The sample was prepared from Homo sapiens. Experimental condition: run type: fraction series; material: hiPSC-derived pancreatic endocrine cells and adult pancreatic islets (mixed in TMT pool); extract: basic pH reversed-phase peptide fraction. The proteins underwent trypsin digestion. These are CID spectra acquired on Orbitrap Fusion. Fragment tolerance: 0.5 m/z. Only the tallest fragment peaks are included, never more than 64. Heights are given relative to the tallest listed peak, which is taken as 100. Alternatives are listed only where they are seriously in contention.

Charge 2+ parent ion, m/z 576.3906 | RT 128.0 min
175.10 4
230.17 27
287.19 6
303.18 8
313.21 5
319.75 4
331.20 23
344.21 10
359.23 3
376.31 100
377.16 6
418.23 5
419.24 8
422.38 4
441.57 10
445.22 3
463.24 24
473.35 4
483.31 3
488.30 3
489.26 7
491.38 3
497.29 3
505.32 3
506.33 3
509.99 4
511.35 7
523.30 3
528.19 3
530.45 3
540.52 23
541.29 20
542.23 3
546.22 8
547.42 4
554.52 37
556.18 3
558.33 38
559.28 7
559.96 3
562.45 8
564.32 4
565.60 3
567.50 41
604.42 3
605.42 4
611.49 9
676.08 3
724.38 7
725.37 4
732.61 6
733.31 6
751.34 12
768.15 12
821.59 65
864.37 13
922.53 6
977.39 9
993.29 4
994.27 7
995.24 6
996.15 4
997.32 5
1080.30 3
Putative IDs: {"(+229.16)-TPIPLLLR": "99%"}
Theoretical neutral mass: 1150.7641 Da
Mass error: +2.2 ppm
Explained intensity: 29%
Bond coverage: 6 of 7
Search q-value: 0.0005
Source protein: Helicase SRCAP (SRCAP, Q6ZRS2)
Residues: 608-615
Taxon: Homo sapiens
Precursor neutral mass: 1150.767 Da
Residues the ladder does not order: P4-L5
Explained peaks: y1 at 175.10, y5 at 611.49, y6 at 724.38, y7 at 821.59, b1 at 331.20, b5 at 751.34, b6 at 864.37, b7 at 977.39, y4-NH3 at 497.29, b3-H2O at 523.30, a1 at 303.18, precursor-H2O 2+ at 567.50, y6 13C at 725.37